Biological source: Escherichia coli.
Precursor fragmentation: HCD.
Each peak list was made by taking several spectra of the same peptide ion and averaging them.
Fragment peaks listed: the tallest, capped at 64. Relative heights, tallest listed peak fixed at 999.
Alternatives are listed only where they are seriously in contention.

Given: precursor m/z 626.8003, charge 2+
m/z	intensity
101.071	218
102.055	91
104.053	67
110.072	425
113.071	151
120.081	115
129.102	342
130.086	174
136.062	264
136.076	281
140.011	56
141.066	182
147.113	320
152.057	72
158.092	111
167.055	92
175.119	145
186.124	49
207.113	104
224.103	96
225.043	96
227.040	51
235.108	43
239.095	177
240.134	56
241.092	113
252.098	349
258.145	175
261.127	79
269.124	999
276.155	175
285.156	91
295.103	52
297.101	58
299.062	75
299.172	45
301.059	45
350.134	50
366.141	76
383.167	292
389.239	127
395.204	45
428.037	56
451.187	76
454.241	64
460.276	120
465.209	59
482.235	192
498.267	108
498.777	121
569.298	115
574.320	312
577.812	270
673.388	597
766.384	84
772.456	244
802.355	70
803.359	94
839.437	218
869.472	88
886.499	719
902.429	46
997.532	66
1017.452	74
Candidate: S[+79.9663]AQNVVNALEK
Match probability: 99%
Modifications: phosphorylation on S1
Matched intensity: 59%
Backbone bonds with an ion: 8 of 10
From protein: DNA ligase (ligA, P15042)
Species: Escherichia coli
Stretches of unproven order: S1-Q3
Fragment assignments: y1 147.113; y2 276.155; y3 389.239; y4 460.276; y5 574.320; y6 673.388; y7 772.456; y8 886.499; y1-H2O 129.102; y1-NH3 130.086; y2-H2O 258.145; y8-NH3 869.472; y9-NH3 997.532; y9-H2O 2+ 498.777; b2-H3PO4 141.066; b3-H3PO4 269.124; b4-H3PO4 383.167; b5-H3PO4 482.235; b8-H3PO4 766.384; a1 140.011; precursor-H3PO4 2+ 577.812; internal VNA 285.156; internal NAL 299.172; imm Q 101.071; imm E 102.055